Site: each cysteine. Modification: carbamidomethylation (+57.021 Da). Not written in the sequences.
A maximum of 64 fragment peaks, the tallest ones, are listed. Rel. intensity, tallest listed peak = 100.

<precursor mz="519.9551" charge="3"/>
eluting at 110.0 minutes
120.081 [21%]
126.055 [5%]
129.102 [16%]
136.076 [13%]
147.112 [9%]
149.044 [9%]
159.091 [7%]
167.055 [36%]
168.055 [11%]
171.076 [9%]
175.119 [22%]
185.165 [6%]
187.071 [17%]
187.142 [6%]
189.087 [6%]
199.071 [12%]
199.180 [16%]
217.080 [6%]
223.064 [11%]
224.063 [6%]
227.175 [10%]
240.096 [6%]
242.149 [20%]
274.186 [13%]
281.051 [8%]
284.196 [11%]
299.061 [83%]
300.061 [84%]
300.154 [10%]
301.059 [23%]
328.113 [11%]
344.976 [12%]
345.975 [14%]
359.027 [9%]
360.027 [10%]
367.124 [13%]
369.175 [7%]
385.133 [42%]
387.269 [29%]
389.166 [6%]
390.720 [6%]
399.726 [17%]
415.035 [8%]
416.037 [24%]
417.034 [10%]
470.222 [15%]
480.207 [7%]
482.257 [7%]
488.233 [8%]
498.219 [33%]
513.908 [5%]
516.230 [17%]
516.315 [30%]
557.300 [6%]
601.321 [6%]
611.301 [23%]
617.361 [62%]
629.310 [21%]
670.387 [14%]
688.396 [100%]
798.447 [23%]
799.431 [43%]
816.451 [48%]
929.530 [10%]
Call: ESEGLIIQATELVR
Confidence: 99%
Modifications: none
Molecular formula: C67H116N18O24
Calculated monoisotopic mass: 1556.8410 Da
Precursor error: +1.6 ppm
Intensity explained: 56%
Backbone bonds with an ion: 10 of 13
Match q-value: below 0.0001
Protein: Ribonuclease J (rnj, A0ABN3ZBL5)
Position in protein: 496-509
Species: Bacillus atrophaeus
Neutral mass: 1556.843 Da
Peaks accounted for:
175.12  y1
187.07  EG internal
189.09  a2
199.07  b2-H2O
199.18  LI-CO internal
217.08  b2
227.18  LI internal
242.15  IQ internal
274.19  y2
284.20  GLI internal
300.15  EGL internal
328.11  b3-H2O
385.13  b4-H2O
387.27  y3
399.73  y7-H2O(2+)
488.23  a5
498.22  b5-H2O
516.23  b5
516.32  y4
601.32  a6
611.30  b6-H2O
617.36  y5
629.31  b6
670.39  y6-H2O
688.40  y6
798.45  y7-H2O
799.43  y7-NH3
816.45  y7
929.53  y8

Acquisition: The analysed material came from Bacillus atrophaeus ATCC 9372. Sample details: strain: ATCC 9372; material: spores; extract: SDS-PAGE single band, trypsin digest. Proteins were cut into peptides with trypsin. The spectra were recorded on Q Exactive HF.